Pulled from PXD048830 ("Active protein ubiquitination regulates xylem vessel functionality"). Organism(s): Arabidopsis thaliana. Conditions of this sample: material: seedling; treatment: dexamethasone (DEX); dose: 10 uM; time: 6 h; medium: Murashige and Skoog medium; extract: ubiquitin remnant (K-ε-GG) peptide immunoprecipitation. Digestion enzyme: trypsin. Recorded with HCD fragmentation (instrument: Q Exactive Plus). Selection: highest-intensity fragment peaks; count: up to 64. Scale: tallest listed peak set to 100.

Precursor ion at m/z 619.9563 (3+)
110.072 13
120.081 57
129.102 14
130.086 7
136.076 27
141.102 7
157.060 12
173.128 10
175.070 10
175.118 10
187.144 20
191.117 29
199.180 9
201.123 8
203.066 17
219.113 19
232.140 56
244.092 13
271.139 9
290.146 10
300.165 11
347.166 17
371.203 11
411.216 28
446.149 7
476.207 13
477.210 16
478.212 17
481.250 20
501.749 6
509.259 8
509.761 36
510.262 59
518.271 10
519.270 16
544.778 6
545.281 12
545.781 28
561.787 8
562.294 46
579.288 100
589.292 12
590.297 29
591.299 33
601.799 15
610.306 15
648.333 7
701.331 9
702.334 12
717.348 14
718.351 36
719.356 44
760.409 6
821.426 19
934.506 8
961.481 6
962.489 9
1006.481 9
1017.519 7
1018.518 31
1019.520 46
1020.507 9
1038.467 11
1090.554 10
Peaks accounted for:
136.076: imm. Y
175.070: a2
175.118: y1
203.066: b2
232.140: y2
290.146: y5++
411.216: y6++
446.149: b4
579.288: y5
821.426: y6
934.506: y7
Likeliest peptide: SDDQVESYIK[GG]PSYGR (prob. 99%)
Theoretical neutral mass: 1856.8541 Da | Matched intensity: 24% | Bonds covered: 7 of 14 | Observed mass: 1856.847 Da | Order not fixed by the main ion series: S1-D2, D3-Q4, V5-Y8, P11-Y13